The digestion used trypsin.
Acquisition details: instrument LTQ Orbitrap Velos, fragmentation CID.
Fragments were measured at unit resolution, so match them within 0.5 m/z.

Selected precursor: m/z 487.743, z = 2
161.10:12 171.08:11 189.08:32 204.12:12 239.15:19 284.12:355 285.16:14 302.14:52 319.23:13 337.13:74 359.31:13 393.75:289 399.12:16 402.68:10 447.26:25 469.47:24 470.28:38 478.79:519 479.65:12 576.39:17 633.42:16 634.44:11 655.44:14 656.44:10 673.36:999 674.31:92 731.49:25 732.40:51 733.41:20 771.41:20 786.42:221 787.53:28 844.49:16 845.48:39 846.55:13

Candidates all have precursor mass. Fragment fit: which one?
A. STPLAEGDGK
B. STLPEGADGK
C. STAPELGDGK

Option B.

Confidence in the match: almost certain, 99%
Marked peaks:
mz,ion
204.12,y2
319.23,y3
447.26,y5
673.36,y7
337.13,y7²⁺
786.42,y8
393.75,y8²⁺
189.08,b2
771.41,b8
284.12,b3-H2O
478.79,parent-H2O²⁺
674.31,y7 isotope
787.53,y8 isotope